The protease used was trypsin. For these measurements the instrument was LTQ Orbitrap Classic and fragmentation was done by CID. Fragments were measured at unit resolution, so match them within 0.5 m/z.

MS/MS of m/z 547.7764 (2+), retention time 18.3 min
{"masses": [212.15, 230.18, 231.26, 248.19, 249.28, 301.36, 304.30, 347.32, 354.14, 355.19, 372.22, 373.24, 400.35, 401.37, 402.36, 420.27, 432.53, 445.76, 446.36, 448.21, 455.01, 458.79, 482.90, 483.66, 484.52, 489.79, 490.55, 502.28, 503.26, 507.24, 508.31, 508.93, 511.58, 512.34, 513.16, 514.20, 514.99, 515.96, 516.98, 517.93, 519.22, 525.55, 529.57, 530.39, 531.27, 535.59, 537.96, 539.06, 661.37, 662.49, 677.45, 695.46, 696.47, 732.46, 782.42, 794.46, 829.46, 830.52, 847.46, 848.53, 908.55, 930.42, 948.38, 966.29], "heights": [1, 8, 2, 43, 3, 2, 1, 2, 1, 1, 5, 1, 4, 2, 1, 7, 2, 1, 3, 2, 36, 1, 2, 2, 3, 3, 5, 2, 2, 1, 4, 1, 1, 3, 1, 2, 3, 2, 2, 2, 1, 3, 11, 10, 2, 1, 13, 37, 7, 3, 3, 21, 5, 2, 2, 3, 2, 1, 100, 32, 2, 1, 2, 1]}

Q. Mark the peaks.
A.
  248.19 y(2)
  420.27 y(4)
  695.46 y(6)
  794.46 y(7)
  908.55 y(8)
  455.01 y(8)++
  512.34 y(9)++
  400.35 b(4)
  847.46 b(8)
  948.38 b(9)
  230.18 y(2)-H2O
  677.45 y(6)-H2O
  829.46 b(8)-H2O
  372.22 a(4)
  539.06 parent-H2O++
  401.37 b(4) 13C
  696.47 y(6) 13C
  848.53 b(8) 13C

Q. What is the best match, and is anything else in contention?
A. ADNVFKGDTK
Assignment confidence: 99%

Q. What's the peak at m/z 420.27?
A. m/z 420.27 is assigned as y(4), that is, the last 4 residues (GDTK), charge 1+.

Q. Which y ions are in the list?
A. y2, y4, y6, y7, y8 and y9.

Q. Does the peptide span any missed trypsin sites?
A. The enzyme failed to cut after K6, giving a count of 1.

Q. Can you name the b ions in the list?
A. b4, b8 and b9.